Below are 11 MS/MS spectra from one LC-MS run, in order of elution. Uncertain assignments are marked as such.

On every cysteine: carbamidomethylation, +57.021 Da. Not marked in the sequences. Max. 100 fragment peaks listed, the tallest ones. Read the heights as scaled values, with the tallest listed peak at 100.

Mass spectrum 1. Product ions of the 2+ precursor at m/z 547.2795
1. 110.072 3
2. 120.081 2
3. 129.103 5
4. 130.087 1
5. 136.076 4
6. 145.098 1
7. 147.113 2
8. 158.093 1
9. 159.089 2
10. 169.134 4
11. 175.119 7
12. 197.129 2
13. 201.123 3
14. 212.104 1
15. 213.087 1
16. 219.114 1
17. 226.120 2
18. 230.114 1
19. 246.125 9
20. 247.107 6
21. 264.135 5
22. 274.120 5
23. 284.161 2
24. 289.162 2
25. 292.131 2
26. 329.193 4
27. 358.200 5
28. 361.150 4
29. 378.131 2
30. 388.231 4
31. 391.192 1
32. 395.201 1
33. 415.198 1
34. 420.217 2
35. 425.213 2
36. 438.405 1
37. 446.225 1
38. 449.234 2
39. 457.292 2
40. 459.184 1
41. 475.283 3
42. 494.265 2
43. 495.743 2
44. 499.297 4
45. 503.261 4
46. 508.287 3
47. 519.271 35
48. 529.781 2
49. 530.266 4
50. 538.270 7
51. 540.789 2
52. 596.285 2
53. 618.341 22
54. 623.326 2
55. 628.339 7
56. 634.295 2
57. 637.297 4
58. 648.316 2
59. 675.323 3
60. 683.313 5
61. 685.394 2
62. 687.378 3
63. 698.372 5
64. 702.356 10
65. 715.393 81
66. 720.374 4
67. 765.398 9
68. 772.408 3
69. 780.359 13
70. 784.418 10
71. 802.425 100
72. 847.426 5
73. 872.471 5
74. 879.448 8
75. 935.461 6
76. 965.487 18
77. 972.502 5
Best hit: QYSPVMVNR, probability 0.99
Modified residues: none; Precursor mass error: +5.3 ppm; Explained intensity: 63%; Bonds covered: 8 of 8
Assignments:
mz,ion
136.076,imm(Y)
158.093,y1-NH3+
169.134,int PV-CO
175.119,y1+
197.129,int PV
264.135,a2+
274.120,b2-H2O+
284.161,int SPV
289.162,y2+
292.131,b2+
358.200,y6++
361.150,b3-H2O+
388.231,y3+
415.198,int SPVM
459.184,b4-NH3+
519.271,y4+
538.270,precursor-H2O++
618.341,y5+
698.372,y6-NH3+
715.393,y6+
784.418,y7-H2O+
802.425,y7+
965.487,y8+

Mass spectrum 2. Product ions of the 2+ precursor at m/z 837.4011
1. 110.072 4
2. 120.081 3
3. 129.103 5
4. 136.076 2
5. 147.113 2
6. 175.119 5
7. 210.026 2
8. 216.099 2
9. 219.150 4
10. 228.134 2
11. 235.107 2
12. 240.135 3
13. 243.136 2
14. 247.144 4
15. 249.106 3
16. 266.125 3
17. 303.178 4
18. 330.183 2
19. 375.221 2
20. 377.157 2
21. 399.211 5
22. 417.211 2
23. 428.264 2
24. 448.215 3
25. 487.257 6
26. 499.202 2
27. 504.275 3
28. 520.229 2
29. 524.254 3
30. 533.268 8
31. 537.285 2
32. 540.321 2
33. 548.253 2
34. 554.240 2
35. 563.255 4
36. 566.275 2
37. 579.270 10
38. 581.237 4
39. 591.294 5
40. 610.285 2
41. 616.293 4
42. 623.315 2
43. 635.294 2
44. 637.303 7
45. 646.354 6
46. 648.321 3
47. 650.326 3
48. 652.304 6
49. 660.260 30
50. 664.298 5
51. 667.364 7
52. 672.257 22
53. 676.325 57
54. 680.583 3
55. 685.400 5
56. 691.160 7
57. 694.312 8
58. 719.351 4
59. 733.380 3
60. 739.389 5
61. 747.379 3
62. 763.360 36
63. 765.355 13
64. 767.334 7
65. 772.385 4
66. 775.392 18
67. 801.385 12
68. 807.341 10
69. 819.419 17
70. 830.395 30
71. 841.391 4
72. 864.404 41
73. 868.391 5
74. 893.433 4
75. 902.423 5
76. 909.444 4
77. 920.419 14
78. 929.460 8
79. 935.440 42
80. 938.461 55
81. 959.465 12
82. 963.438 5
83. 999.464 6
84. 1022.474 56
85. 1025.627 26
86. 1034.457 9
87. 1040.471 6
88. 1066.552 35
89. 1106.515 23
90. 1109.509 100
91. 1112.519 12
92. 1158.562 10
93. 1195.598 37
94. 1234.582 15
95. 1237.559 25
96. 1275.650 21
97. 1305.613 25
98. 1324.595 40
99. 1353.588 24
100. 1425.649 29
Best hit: SQHLGEELQGFWDK, probability 0.40
Assignments:
mz,ion
110.072,imm(H)
120.081,imm(F)
129.103,y1-H2O+
147.113,y1+
216.099,b2+
448.215,y3+
635.294,y5-NH3+
652.304,b6+
1022.474,b9+

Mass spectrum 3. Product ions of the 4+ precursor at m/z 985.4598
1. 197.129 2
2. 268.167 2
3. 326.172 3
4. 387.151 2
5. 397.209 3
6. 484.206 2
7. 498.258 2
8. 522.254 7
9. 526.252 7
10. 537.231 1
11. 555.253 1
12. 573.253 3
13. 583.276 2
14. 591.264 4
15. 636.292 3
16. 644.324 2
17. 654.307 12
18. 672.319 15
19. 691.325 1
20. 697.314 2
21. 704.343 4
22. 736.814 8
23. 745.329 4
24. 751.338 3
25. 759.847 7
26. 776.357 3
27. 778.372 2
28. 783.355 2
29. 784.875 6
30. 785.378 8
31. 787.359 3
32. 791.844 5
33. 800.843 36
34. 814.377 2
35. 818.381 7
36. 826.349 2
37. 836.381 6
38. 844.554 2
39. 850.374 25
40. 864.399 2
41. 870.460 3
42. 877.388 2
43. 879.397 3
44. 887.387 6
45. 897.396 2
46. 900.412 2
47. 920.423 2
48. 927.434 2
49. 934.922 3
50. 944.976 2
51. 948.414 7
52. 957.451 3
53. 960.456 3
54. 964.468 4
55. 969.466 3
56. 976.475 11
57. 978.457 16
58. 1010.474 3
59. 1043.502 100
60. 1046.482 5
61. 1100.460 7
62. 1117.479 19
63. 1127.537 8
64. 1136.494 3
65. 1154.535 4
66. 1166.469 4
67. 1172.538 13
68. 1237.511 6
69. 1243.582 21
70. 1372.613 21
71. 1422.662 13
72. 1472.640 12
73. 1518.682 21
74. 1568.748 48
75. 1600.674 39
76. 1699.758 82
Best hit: STSEPAVPPEEAEPHTEPEEQVPVEAEPQNIEDEAK, probability 0.90
Modified residues: none; Precursor mass error: +6.0 ppm; Explained intensity: 42%; Bonds covered: 11 of 35; From protein: Aspartyl/asparaginyl beta-hydroxylase (ASPH, Q12797); Position in protein: 113-148
Assignments:
mz,ion
268.167,int PAV
326.172,int PVE
387.151,b4-H2O+
397.209,int EPAV
484.206,b5-H2O+
522.254,y9++
526.252,int PVEAE
573.253,b6+
583.276,int PEEQV
591.264,y5+
644.324,a7+
654.307,b7-H2O+
672.319,b7+
697.314,int PQNIED
704.343,y6+
776.357,y14-NH3++
784.875,y14++
785.378,y14++ M+1
818.381,y7+
1043.502,y9+
1136.494,b21++
1154.535,y10-H2O+
1172.538,y10+
1243.582,y11+
1372.613,y12+
1568.748,y14+

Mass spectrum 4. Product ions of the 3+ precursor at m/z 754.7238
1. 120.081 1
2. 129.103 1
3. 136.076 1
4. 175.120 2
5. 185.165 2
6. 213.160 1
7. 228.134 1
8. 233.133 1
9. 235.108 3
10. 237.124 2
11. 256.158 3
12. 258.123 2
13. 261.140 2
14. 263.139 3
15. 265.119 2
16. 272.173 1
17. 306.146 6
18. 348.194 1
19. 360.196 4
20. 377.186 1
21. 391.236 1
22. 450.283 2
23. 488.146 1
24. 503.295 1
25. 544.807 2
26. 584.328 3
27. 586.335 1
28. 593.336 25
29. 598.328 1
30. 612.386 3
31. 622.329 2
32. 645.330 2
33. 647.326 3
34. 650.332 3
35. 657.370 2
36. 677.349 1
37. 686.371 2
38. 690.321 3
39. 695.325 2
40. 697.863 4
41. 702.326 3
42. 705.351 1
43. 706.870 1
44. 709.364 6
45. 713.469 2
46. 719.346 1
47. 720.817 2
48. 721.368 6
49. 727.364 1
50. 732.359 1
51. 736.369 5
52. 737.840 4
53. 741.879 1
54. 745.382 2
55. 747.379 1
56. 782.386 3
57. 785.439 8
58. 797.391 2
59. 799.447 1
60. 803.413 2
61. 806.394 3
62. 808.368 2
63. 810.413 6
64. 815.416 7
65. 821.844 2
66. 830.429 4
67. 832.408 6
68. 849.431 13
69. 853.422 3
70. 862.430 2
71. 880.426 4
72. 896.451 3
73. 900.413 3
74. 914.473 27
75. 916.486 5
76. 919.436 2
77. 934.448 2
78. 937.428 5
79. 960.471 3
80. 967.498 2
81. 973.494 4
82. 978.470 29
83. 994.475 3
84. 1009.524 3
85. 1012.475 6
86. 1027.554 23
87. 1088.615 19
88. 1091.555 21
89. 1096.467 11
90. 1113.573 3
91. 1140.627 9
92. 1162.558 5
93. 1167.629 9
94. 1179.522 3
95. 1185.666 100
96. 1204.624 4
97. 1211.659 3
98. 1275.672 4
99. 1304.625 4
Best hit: IVM[Oxidation]ICEESVPPYDRPVLTK, probability 0.90
Modified residues: oxidation on M3; Precursor mass error: +2.6 ppm; Explained intensity: 31%; Bonds covered: 5 of 18; From protein: Pyridine nucleotide-disulfide oxidoreductase domain-containing protein (BN1205_040660, B6KNZ3); Position in protein: 261-279
Assignments:
mz,ion
129.103,y1-H2O+
136.076,imm(Y)
185.165,a2+
213.160,b2+
360.196,b3+
544.807,y9++
584.328,y10-H2O++
593.336,y10++
713.469,y6+
1088.615,y9+
1185.666,y10+

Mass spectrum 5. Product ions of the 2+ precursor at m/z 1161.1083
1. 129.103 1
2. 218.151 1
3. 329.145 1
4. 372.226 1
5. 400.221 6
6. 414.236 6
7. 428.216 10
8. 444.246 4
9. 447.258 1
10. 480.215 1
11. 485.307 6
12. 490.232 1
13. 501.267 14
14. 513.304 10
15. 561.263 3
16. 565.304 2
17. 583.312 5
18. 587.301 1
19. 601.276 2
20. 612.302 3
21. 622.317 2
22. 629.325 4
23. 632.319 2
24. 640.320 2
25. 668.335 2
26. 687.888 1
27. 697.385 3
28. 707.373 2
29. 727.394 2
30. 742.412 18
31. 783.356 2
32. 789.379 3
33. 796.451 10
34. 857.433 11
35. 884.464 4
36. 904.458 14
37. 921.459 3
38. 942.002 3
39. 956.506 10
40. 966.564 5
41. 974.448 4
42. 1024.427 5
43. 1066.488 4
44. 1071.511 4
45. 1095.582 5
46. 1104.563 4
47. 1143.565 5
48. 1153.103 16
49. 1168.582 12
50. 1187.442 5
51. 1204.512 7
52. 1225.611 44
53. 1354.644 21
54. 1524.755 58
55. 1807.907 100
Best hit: IKGDVPSVGLEGPDVDLQGPEAK selected as M+1, probability 0.90
Modified residues: none; Explained intensity: 77%; Bonds covered: 14 of 22
Assignments:
mz,ion
129.103,y1-H2O+
218.151,y2+
400.221,int KGDV
414.236,b4+
444.246,y4+
485.307,a5+
501.267,y5+
513.304,b5+
583.312,int PSVGLE
612.302,y6-NH3+
629.325,y6+
697.385,b7+
742.412,y7+
796.451,b8+
857.433,y8+
904.458,y18++
956.506,y9+
966.564,b10+
1168.582,y11+
1225.611,y12+
1354.644,y13+
1524.755,y15+
1807.907,y18+

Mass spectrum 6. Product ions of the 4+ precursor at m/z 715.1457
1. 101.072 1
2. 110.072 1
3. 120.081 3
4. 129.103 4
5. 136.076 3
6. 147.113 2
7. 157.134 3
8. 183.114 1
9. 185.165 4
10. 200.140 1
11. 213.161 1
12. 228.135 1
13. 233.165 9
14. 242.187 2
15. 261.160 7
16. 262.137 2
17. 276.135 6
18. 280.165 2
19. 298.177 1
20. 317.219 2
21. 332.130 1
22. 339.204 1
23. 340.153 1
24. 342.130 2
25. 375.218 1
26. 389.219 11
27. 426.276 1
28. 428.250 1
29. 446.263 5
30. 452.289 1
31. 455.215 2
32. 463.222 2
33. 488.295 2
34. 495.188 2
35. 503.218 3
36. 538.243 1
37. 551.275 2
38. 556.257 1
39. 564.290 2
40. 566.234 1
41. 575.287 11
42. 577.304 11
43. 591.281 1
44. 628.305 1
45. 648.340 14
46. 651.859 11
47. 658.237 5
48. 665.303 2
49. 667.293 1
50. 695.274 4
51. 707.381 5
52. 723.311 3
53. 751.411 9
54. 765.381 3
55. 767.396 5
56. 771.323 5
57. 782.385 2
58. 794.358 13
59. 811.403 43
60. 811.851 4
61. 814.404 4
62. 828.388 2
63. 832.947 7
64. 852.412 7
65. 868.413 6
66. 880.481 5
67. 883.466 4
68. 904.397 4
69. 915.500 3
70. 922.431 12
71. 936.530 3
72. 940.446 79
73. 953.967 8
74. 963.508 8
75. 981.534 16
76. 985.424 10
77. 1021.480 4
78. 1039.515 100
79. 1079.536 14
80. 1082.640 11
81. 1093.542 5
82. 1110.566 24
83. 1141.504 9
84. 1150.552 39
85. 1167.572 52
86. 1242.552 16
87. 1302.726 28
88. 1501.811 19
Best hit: IVPSIKPEDLTYAQGYGGVRPQLIDK, probability 0.90
Modified residues: none; Precursor mass error: +5.3 ppm; Explained intensity: 19%; Bonds covered: 11 of 25; From protein: FAD Malate-dehydrogenase (MDH-FAD) (BN1205_082260, B9QDS4); Position in protein: 457-482
Assignments:
mz,ion
101.072,imm(Q)
129.103,y1-H2O+
136.076,imm(Y)
147.113,y1+
185.165,a2+
213.161,b2+
262.137,y2+
375.218,y3+
651.859,y12++
707.381,y13-NH3++
751.411,y14++
832.947,y15++
883.466,y16++
915.500,y25+++
1082.640,y10+
1110.566,y20++
1302.726,y12+
1501.811,y14+

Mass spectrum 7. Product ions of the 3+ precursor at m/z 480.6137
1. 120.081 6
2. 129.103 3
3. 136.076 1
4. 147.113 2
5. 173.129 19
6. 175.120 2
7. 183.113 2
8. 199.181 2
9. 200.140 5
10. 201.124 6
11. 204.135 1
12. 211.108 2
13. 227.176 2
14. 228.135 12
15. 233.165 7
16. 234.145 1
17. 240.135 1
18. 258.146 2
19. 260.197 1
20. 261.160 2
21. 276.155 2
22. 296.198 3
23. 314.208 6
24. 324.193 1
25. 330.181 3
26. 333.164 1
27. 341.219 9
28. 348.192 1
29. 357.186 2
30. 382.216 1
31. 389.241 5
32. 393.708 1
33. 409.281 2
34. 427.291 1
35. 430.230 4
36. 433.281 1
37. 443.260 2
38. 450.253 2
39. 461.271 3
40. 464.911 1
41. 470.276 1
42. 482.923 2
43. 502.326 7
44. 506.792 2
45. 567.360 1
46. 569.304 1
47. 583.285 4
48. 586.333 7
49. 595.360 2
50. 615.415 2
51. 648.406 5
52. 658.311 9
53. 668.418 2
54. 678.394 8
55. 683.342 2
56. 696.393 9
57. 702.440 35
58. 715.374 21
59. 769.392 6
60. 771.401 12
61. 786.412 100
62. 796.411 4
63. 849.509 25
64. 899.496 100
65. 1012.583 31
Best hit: SLLNLLAERPEGK, probability 0.99
Modified residues: none; Precursor mass error: +3.4 ppm; Explained intensity: 66%; Bonds covered: 10 of 12
Assignments:
mz,ion
129.103,y1-H2O+
147.113,y1+
173.129,a2+
183.113,b2-H2O+
199.181,int LL-CO
200.140,int LN-CO
201.124,b2+
204.135,y2+
227.176,int LL
228.135,int LN
296.198,b3-H2O+
314.208,b3+
341.219,int LLN
357.186,int AER
393.708,y7++
430.230,y4+
450.253,y8++
470.276,int LAER
506.792,y9++
569.304,y5-NH3+
586.333,y5+
715.374,y6+
769.392,y7-NH3+
786.412,y7+
899.496,y8+
1012.583,y9+

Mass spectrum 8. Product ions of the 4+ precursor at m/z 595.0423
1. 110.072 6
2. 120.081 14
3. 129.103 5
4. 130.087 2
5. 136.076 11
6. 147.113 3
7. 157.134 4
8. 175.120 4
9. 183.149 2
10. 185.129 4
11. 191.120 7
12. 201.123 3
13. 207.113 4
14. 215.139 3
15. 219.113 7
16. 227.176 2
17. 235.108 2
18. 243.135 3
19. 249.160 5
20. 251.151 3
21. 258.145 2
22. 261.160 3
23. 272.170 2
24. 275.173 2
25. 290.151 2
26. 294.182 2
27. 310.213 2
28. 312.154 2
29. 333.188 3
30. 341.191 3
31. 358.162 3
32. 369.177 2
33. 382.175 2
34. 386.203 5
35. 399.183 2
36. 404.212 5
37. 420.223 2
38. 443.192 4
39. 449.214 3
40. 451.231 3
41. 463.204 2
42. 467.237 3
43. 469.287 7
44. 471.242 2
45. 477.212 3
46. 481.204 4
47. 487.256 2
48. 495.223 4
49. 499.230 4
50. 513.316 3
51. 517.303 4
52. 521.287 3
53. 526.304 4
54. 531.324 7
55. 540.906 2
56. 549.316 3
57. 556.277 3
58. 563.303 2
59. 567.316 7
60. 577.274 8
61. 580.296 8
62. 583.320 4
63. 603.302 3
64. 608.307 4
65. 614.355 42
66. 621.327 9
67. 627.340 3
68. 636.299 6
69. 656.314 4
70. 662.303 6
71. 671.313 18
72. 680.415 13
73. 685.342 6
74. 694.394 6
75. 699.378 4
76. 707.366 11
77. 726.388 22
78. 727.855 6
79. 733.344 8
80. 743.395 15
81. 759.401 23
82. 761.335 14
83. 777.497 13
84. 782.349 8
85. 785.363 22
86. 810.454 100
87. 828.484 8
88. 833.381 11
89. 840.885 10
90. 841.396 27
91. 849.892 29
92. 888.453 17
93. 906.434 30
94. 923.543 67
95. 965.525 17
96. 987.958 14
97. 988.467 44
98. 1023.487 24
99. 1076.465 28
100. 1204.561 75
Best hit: LAFAYLEDLHSEFDEQHGKK, probability 0.99
Modified residues: none; Precursor mass error: +0.6 ppm; Explained intensity: 33%; Bonds covered: 12 of 19; From protein: Vesicle-trafficking protein SEC22b (SEC22B, O75396); Position in protein: 83-102
Assignments:
mz,ion
110.072,imm(H)
120.081,imm(F)
129.103,y1-H2O+
130.087,y1-NH3+
136.076,imm(Y)
147.113,y1+
157.134,a2+
185.129,b2+
290.151,int AFA
358.162,int LED
382.175,int FAY
469.287,y4+
471.242,int LEDL
495.223,int EDLH
662.303,y11-H2O++
671.313,y11++
726.388,y6+
727.855,y12++
785.363,y13++
840.885,y14-H2O++
849.892,y14++
906.434,y15++
987.958,y16++
1023.487,y17++
1204.561,y10+

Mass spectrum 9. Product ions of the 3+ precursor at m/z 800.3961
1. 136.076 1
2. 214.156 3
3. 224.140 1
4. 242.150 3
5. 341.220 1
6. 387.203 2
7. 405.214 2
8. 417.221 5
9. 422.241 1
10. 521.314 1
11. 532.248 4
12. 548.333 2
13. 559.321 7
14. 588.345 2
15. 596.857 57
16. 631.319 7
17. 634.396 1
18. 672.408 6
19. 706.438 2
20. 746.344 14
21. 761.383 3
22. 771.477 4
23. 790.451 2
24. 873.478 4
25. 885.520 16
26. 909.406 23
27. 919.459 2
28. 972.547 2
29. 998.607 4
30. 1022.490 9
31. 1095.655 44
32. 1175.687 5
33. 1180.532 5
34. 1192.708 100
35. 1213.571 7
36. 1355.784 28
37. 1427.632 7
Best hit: AGVLLGSAGFVASSCLYDVDGGQR, probability 0.90
Modified residues: only the fixed ones; Precursor mass error: +3.2 ppm; Explained intensity: 20%; Bonds covered: 9 of 23; From protein: Prohibitin (BN1205_103680, B9PP22); Position in protein: 12-35
Assignments:
mz,ion
136.076,imm(Y)
341.220,b4+
417.221,y4+
532.248,y5+
631.319,y6+
746.344,y7+
873.478,b10+
909.406,y8+
972.547,b11+
1022.490,y9+
1427.632,y13+
Likely co-fragmented peptide: QIYPPINVLPSLSR/2 at m/z 798.96, with b2+ 242.150, b3+ 405.214, y5+ 559.321, y6+ 672.408, y7+ 771.477, y8+ 885.520, y9+ 998.607, y10+ 1095.655, y11+ 1192.708

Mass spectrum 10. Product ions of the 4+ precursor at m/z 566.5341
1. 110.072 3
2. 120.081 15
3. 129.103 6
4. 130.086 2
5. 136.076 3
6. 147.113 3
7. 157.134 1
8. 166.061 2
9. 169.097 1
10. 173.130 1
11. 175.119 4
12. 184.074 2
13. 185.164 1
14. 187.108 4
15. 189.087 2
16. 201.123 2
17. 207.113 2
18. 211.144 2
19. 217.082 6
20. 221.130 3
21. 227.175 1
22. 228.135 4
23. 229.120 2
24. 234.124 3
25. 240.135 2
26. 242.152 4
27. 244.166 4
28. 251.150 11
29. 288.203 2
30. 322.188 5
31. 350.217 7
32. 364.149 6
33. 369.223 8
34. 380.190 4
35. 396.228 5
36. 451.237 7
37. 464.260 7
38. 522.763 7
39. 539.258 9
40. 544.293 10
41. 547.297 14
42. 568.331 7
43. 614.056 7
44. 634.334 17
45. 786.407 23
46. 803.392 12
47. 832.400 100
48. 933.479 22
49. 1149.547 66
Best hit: IHVNTSFTDVSEFLEHLM[Oxidation]K, probability 0.90
Modified residues: oxidation on M18; Precursor mass error: +3.6 ppm; Explained intensity: 53%; Bonds covered: 8 of 18
Assignments:
mz,ion
110.072,imm(H)
120.081,imm(F)
129.103,y1-H2O+
130.086,y1-NH3+
147.113,y1+
169.097,int VS-H2O
187.108,int VS
189.087,int TS
217.082,int TD
251.150,b2+
350.217,b3+
364.149,int FTD
380.190,int LEH
464.260,b4+
522.763,y8-H2O++
544.293,y4+
547.297,b5-H2O+
634.334,b6-H2O+
786.407,y6+
933.479,y7+
1149.547,y9+

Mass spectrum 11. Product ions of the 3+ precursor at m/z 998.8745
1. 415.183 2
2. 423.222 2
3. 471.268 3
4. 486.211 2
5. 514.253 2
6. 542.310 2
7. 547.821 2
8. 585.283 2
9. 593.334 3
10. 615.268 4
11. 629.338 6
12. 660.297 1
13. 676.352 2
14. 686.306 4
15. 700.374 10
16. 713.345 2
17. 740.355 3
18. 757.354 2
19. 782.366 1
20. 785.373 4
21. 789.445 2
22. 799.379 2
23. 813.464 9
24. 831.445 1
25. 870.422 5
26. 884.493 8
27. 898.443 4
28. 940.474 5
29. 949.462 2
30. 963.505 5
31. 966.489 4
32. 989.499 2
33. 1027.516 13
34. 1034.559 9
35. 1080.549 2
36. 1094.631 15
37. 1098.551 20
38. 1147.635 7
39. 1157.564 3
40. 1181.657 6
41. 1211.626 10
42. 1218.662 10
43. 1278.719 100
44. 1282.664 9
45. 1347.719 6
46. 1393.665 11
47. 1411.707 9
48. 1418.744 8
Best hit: LKEEPTQDAFSFPLLPSPLALASAPAQR, probability 0.90
Modified residues: none; Precursor mass error: +5.2 ppm; Explained intensity: 50%; Bonds covered: 10 of 27
Assignments:
mz,ion
471.268,y4+
542.310,y5+
547.821,y11++
629.338,y6+
660.297,int PTQDAF
700.374,y7+
813.464,y8+
884.493,y9+
1094.631,y11+
1181.657,y12+
1278.719,y13+
1393.665,b12+

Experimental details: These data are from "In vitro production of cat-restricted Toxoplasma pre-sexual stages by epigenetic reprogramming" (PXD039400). Species in the dataset: Homo sapiens and Toxoplasma gondii RH. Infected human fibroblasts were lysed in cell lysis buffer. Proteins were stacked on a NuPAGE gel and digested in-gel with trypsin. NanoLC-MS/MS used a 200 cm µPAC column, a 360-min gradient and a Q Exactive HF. Recorded for this sample: strain: RH AP2XII-1 mAID / AP2XI-2 mAID; material: infected human foreskin fibroblast cells; genotype: AP2XII-1 and AP2XI-2 conditional double knockdown (auxin-inducible degron); treatment: indole-3-acetic acid (AP2 depletion); time: 48 h; medium: DMEM with 10% fetal bovine serum. Proteins were cut into peptides with trypsin. Acquisition instrument: Q Exactive HF.